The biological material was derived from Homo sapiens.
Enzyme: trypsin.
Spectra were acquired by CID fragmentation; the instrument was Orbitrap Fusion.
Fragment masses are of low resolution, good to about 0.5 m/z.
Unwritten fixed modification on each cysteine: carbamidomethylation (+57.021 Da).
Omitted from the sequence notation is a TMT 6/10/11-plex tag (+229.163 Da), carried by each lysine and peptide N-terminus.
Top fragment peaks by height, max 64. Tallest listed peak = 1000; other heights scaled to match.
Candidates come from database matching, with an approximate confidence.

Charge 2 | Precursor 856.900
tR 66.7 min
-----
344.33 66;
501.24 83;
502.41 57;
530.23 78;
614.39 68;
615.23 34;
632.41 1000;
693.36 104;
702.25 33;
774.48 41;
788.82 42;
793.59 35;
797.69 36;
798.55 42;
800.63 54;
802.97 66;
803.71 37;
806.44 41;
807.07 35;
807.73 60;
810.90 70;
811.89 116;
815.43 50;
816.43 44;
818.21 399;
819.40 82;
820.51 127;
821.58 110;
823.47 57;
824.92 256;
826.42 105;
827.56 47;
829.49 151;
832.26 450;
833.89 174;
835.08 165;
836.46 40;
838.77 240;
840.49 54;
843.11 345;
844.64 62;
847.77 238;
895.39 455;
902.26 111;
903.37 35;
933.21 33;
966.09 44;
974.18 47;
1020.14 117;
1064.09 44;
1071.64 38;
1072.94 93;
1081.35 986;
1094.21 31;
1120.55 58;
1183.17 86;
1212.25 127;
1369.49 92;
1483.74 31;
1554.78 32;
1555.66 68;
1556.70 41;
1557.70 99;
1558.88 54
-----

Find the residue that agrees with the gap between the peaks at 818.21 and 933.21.
Measured gap 115.00 versus residue mass 115.03: a match to aspartate (D).

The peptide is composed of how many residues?
13 residues long.

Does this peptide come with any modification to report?
No modifications to list.

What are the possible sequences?
NWYSDADMPASAR
Assignment confidence: 0.99

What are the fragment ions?
y5: 501.24
b2: 530.23
y6: 632.41
b3: 693.36
y8: 818.21
y8 iso1: 819.40
parent-H2O++: 847.77
b5: 895.39
y9: 933.21
y10: 1020.14
b7: 1081.35
y11: 1183.17
b8: 1212.25
y12: 1369.49

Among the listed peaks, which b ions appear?
b2, b3, b5, b7 and b8.